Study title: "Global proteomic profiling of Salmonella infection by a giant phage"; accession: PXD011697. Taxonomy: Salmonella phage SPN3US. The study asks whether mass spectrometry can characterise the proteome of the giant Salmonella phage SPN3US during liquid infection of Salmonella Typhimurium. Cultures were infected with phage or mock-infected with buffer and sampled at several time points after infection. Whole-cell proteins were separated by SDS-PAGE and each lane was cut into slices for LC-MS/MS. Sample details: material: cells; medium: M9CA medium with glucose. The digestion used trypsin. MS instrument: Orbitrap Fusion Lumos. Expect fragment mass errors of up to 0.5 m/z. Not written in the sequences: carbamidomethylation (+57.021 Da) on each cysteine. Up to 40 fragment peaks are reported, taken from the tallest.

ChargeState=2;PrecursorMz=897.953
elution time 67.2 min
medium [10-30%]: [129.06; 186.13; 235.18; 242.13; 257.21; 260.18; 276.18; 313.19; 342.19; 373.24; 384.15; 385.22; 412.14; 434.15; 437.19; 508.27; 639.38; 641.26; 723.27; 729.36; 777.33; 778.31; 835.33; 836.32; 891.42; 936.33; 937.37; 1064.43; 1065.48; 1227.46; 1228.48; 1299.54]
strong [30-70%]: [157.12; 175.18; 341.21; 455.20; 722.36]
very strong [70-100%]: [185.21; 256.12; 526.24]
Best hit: AIAIQAYQTLGCAGMAR - 99%
PTMs: only the fixed ones | Chemical formula: C76H127N23O23S2 | Calculated monoisotopic mass: 1793.8917 Da | Intensity explained: 38% | Bond coverage: 8 of 16 | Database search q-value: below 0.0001 | Precursor neutral mass: 1793.891 Da
Annotation: 175.18 is y1 +R | 434.15 is y4 +GMA | 722.36 is y7 +GCA | 835.33 is y8 +L | 1064.43 is y10 +QT | 1227.46 is y11 +Y | 185.21 is b2 +AI | 256.12 is b3 +A | 341.21 is a4 | 157.12 is a2 or y1-H2O | 723.27 is y7 isotope